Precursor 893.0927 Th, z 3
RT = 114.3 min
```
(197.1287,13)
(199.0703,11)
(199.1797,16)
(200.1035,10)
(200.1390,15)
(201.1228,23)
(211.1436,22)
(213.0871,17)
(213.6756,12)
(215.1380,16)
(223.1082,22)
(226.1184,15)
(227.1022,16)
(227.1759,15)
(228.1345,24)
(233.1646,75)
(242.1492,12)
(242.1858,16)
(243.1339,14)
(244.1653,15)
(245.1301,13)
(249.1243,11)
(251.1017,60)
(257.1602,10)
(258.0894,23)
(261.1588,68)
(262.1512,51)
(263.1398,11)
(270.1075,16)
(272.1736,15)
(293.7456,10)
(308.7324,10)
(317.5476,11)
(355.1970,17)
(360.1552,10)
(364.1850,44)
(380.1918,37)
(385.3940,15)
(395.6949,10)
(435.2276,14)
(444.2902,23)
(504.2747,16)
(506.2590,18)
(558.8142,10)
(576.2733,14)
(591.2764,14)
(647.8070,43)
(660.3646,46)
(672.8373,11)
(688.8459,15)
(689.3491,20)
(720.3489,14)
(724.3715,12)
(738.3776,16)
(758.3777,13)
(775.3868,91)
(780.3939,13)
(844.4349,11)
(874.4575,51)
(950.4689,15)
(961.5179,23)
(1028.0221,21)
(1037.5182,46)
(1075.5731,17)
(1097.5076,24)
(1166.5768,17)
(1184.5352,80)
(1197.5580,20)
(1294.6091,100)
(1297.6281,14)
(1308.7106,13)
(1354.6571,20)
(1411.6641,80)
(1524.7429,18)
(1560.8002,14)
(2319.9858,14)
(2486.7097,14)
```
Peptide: SYLAWIGFSAEGTPC[+57.0215]YVDSEGIVR [90%]
Mods: carbamidomethylation on C15
Molecular formula: C121H177N29O38S
Precursor mass error: +1.2 ppm
Share of listed intensity explained: 31%
Bonds covered: 10 of 23
Protein match: WD repeat and HMG-box DNA-binding protein 1 (WDHD1, O75717)
Organism: Homo sapiens
Measured neutral mass: 2676.256 Da
Order not fixed by the main ion series: S1-Y2, W5-T13, S19-E20, G21-R24
Interpreted peaks: {"y_4": 444.2902, "y_6": 660.3646, "y_7": 775.3868, "y_8": 874.4575, "y_9": 1037.5182, "y_10": 1197.5580, "y_11": 1294.6091, "y_11 2+": 647.8070, "b_2": 251.1017, "b_3": 364.1850, "b_4": 435.2276, "y_2-NH3": 257.1602, "a_2": 223.1082}

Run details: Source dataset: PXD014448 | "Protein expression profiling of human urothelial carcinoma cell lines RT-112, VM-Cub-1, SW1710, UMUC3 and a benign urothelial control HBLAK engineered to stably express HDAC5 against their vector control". Organism of origin: Homo sapiens. Sample details: strain: VM-CUB-1; material: cultured cells; genotype: HDAC5 overexpression (lentiviral); health: urothelial carcinoma; medium: DMEM GlutaMAX with 10% fetal calf serum. Protease for the digest: trypsin. For these measurements the instrument was Q Exactive and fragmentation was done by HCD.